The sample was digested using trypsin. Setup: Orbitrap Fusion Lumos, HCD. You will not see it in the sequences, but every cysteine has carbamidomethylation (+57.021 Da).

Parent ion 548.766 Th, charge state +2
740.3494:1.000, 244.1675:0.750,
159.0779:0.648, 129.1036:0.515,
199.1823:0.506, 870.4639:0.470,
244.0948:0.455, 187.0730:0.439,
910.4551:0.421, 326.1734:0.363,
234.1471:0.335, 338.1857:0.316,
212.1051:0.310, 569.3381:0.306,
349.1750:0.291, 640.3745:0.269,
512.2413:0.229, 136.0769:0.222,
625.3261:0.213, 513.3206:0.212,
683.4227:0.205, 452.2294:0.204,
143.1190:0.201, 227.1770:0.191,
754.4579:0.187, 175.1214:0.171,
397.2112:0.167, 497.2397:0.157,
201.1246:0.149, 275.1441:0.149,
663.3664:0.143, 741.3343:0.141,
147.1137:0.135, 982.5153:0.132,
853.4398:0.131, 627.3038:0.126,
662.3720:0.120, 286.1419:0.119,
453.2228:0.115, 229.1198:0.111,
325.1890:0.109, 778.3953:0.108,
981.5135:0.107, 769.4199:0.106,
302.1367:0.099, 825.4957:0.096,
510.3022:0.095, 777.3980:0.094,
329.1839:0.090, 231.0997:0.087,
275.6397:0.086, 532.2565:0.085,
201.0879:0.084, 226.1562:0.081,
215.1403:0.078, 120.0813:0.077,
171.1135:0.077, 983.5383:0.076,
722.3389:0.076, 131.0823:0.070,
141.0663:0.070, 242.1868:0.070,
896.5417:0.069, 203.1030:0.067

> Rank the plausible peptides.
DAGIDLYDSK
Estimated confidence: 99%

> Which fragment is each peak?
y1 147.1137, y2 234.1471, y3 349.1750, y4 512.2413, y5 625.3261, y6 740.3494, y7 853.4398, y8 910.4551, b2 187.0730, b3 244.0948, y1-H2O 129.1036, y6-H2O 722.3389, a2 159.0779, internal GID 286.1419, Y immonium 136.0769